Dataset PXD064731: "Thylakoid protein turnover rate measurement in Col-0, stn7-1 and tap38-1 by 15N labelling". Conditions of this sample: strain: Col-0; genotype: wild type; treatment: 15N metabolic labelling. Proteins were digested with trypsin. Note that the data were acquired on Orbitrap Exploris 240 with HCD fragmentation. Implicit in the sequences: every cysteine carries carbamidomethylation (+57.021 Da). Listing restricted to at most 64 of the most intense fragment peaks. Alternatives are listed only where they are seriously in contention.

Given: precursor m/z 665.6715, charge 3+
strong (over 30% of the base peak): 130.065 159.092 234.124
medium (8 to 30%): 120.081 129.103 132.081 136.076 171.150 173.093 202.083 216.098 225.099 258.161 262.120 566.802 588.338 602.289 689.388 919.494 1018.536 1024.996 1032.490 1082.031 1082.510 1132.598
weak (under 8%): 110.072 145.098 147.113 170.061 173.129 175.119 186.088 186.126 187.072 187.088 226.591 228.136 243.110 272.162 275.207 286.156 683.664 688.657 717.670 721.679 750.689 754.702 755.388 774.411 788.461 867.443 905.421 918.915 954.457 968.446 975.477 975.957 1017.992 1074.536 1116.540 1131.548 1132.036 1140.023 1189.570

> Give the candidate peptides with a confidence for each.
NFDATSNLNVMVTPTDKK
Certainty: 0.99

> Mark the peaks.
234.124	a2
120.081	imm(F)
129.103	y1-H2O
588.338	y5
919.494	y8
689.388	y6
1132.598	y10
262.120	b2
566.802	y10++
788.461	y7
147.113	y1
867.443	y16++
275.207	y2
286.156	y5-NH3++
774.411	y14++

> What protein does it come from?
Oxygen-evolving enhancer protein 2-1, chloroplastic (PSBP1, Q42029), residues 129 to 146.

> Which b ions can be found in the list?
b2.

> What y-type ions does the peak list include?
y1, y2, y5, y6, y7, y8, y10, y14 and y16.